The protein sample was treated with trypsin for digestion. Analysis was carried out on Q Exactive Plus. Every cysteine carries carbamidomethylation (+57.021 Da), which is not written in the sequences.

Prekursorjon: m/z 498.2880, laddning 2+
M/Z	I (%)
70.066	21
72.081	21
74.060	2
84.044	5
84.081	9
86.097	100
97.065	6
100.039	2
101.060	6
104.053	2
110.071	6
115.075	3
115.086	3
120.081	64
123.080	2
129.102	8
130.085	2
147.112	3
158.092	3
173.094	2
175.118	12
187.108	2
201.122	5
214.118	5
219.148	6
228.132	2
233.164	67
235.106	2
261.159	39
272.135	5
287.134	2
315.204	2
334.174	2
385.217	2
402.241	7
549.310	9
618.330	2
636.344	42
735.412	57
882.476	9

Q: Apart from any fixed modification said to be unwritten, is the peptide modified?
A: None.

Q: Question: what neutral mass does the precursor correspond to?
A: It is 994.561 Da, since (m/z − 1.00728) × 2 gives that value.

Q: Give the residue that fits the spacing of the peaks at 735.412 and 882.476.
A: The two peaks differ by 147.064; this matches phenylalanine (F), residue mass 147.068.

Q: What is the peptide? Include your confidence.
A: LFVSFLNR [0.99]

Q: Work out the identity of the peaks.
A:
72.081  V immonium
86.097  L/I immonium
120.081  F immonium
158.092  y1-NH3
175.118  y1
187.108  internal VS
228.132  internal LN
233.164  a2
235.106  internal SF
261.159  b2
272.135  y2-NH3
334.174  internal FVS
385.217  y3-NH3
402.241  y3
549.310  y4
618.330  y5-H2O
636.344  y5
735.412  y6
882.476  y7

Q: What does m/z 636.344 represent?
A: The ion at m/z 636.344 is y5, corresponding to the last 5 residues (SFLNR), charge 1+.

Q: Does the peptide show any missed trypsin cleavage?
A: Zero.

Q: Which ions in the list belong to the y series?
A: y1, y3, y4, y5, y6 and y7.

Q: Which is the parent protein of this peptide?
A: Sphingomyelin phosphodiesterase 4 (Smpd4, Q6ZPR5), residues 443 to 450.